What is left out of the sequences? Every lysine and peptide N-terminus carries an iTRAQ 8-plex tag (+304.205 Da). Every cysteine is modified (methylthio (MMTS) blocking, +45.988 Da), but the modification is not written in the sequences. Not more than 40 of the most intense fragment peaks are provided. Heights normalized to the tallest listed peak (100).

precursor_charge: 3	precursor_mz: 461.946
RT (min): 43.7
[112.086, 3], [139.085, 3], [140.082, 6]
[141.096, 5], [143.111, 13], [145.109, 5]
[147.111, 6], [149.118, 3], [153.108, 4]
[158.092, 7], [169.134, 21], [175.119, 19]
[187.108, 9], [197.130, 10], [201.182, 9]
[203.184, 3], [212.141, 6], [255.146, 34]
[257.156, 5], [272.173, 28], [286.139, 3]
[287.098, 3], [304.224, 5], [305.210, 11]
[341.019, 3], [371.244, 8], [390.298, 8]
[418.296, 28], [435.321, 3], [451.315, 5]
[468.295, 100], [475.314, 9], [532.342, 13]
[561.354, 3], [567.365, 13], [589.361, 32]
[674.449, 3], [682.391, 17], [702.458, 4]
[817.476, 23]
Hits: {"IGGGIDVPVPR": 0.99}
Explained intensity: 78%
Bond coverage: 10 of 10
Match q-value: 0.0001
Neutral mass: 1382.816 Da
Residues the ladder does not order: none
Assignments:
imm R-NH3	112.086
y1-NH3	158.092
int(VP-CO)	169.134
y1	175.119
int(VP)	197.130
y2-NH3	255.146
y2	272.173
int(GID)	286.139
y3	371.244
a1	390.298
b1	418.296
y4	468.295
b2	475.314
b3	532.342
y5	567.365
b4	589.361
a5	674.449
y6	682.391
b5	702.458
b6	817.476

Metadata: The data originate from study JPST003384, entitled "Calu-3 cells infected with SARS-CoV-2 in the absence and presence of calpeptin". Organism: Homo sapiens. Sample details: strain: Calu-3; material: cells. Proteolysis: trypsin. Instrument = TripleTOF 5600.